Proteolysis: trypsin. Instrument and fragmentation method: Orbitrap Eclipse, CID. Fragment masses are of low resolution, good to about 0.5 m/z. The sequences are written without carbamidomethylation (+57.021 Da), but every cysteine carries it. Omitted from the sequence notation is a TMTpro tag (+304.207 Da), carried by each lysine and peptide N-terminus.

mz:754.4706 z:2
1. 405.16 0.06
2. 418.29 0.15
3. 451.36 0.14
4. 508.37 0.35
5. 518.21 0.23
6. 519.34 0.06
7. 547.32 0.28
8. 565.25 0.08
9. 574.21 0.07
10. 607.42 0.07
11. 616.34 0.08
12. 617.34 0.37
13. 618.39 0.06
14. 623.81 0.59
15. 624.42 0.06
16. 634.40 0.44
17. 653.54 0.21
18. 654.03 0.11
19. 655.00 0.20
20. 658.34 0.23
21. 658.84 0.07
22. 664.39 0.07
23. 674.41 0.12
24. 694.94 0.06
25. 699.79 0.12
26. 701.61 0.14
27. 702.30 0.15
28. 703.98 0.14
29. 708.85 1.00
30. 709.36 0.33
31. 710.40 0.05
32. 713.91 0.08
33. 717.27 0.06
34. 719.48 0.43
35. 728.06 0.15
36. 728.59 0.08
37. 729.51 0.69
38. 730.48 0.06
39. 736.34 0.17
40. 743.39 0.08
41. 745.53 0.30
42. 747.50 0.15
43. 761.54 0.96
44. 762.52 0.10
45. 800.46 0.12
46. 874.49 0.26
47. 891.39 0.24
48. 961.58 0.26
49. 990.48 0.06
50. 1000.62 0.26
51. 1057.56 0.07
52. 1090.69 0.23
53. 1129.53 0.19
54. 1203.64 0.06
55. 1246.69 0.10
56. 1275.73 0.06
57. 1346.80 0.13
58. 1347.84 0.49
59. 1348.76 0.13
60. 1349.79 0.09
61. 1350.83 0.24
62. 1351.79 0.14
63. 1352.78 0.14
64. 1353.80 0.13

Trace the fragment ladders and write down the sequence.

Precursor m/z = 754.4706, charge = 2+, neutral mass = 1506.927 Da.

y ions: C-terminus first, starting mass water plus a proton (19.018):
y1 451.36: +432.34 = K(+304.21)
y2 508.37: +57.01 = G
y3 607.42: +99.05 = V
y4 664.39: +56.97 = G
y5 761.54: +97.15 = P
y6 874.49: +112.95 = L/I
y7 961.58: +87.09 = S
y8 1090.69: +129.11 = E
Subtracting the last y ion from MH+: 417.24 = L/I with the terminal +304.21

Series: b; read from: N-terminus; start: a proton (1.007):
b1 418.29: +417.28 = L/I with the terminal +304.21
b2 547.32: +129.03 = E
b3 634.40: +87.08 = S
b4 747.50: +113.10 = L/I
b? 1000.62: +253.12 = tentatively P + R, order unknown
b? 1057.56: +56.94 = G
Gap from the last b ion to MH+ - H2O: 432.36 = K(+304.21)

Peptide match LESLPGVGK; calc. mass 1506.927 Da. These steps cannot tell L from I.

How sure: near certain, 99%
Fragment matches:
y(5)	761.54
b(4)-H2O	729.51
b(3)	634.40
y(2)	508.37
prec-H2O²⁺	745.53
b(2)	547.32
b(7)	1000.62
y(7)	961.58
y(6)	874.49
y(8)	1090.69
b(1)	418.29
b(4)	747.50
y(1)	451.36
y(5) M+1	762.52
b(3)-H2O	616.34
b(8)	1057.56
y(3)	607.42
y(4)	664.39